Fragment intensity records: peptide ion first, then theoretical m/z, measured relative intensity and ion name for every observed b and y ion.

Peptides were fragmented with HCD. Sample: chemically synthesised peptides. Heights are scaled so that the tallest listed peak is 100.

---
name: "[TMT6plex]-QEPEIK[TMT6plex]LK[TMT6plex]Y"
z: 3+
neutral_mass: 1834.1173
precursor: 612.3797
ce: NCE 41
masses: [358.229,487.271,505.344,539.339,561.886,592.358,648.900,652.423,674.934,713.367,739.455,826.451,1009.681,1348.860,1477.903]
heights: [76,97,7,39,26,24,14,46,100,51,27,26,21,16,9]
ann: ["b1","b2","y4++","y2","y5++","b6++","b7++","y3","y7++","b4","y8++","b5","y4","y7","y8"]

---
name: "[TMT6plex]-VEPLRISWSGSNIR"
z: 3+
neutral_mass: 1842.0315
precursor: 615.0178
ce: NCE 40
masses: [175.119,288.203,329.239,412.763,458.281,512.821,546.299,555.334,588.318,605.861,633.331,649.377,668.418,677.888,693.386,721.404,757.907,778.425,819.411,834.967,906.443,1019.527]
heights: [100,9,31,18,100,4,20,27,2,7,51,9,22,20,64,18,11,53,33,16,73,40]
ann: ["y1","y2","b1","b5++","b2","b7++","y5","b3","y10++","b8++","y6","b9++","b4","b10++","y12++","b11++","y13++","b12++","y7","b13++","y8","y9"]

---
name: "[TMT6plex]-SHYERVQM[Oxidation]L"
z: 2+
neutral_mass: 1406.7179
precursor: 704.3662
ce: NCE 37
masses: [132.102,279.137,317.202,373.687,407.196,451.738,454.261,501.272,506.264,546.269,565.301,617.324,638.819,662.365,746.367,791.408,902.468,954.471,1091.530,1129.595]
heights: [11,16,95,15,5,84,76,47,4,5,100,36,31,13,47,5,5,13,11,7]
ann: ["y1","y2","b1","b4++","y3","b5++","b2","b6++","y4","y8++","b7++","b3","b8++","y5","b4","y6","b5","y7","y8","b7"]

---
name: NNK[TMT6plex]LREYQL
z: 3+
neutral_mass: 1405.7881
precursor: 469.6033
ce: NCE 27
masses: [132.102,229.093,293.679,428.272,492.793,574.325,589.858,638.354,646.880,708.367,821.452]
heights: [23,6,12,11,17,64,5,100,3,3,4]
ann: ["y1","b2","b3++","b5++","b6++","b7++","y7++","b8++","y8++","y5","y6"]

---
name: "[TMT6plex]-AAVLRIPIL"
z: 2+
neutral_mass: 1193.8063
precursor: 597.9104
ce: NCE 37
masses: [132.102,245.186,301.207,342.239,370.753,372.244,427.295,471.313,475.821,532.363,584.397,823.576,894.614,950.635]
heights: [13,13,14,14,62,13,12,27,100,35,10,8,9,18]
ann: ["y1","y2","b1","y3","b5++","b2","b6++","b3","b7++","b8++","b4","y7","y8","b7"]

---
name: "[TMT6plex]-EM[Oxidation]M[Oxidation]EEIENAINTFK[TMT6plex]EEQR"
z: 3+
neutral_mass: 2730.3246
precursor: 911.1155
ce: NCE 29
masses: [175.119,303.178,359.213,432.220,506.248,533.298,561.263,583.822,640.843,697.385,732.904,789.925,854.447,910.989,918.521,975.510,1024.453,1065.589,1113.549,1153.495,1166.637,1215.084,1279.114,1280.680,1338.575,1393.764,1464.801,1578.844,1707.886]
heights: [13,31,17,9,3,4,4,5,7,8,6,20,9,100,6,6,7,9,3,6,9,18,4,24,4,7,3,3,3]
ann: ["y1","y2","b1","y3","b2","y6++","y4","y7++","y8++","y9++","y10++","y11++","y12++","y13++","y5","y14++","b6","y6","y16++","b7","y7","b16++","b17++","y8","b9","y9","y10","y11","y12"]

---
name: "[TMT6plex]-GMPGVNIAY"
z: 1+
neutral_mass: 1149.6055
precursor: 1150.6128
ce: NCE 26
masses: [287.192,418.232,515.285,572.306,671.375,733.388,785.418,864.428,898.502,969.539]
heights: [6,59,3,10,45,72,67,8,88,100]
ann: ["b1","b2","b3","b4","b5","y7","b6","y8","b7","b8"]

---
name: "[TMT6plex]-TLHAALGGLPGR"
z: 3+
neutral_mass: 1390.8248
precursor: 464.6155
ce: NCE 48
masses: [175.119,232.140,291.184,326.703,329.193,331.218,362.221,442.277,444.302,499.299,556.320,581.361,652.398,669.404,740.441,811.478]
heights: [14,2,35,5,12,55,1,1,100,3,13,8,1,4,3,1]
ann: ["y1","y2","b3++","b4++","y3","b1","b5++","y4","b2","y5","y6","b3","b4","y7","y8","y9"]

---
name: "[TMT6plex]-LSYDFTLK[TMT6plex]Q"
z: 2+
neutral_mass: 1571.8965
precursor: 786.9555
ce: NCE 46
masses: [343.254,430.286,504.334,593.350,617.418,708.377,718.466,855.445,865.534,956.493,980.561,1069.577,1230.657]
heights: [39,31,20,9,9,100,7,20,4,15,2,2,2]
ann: ["b1","b2","y2","b3","y3","b4","y4","b5","y5","b6","y6","b7","y8"]

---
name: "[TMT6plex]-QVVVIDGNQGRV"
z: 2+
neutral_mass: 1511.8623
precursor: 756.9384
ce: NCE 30
masses: [358.229,457.297,459.267,556.366,630.332,655.434,698.399,745.359,768.518,858.443,883.545,940.567,957.511,1054.609,1056.580,1155.648]
heights: [43,34,2,32,100,25,17,15,16,15,66,3,20,3,22,23]
ann: ["b1","b2","y4","b3","y6","b4","b11++","y7","b5","y8","b6","b7","y9","b8","y10","y11"]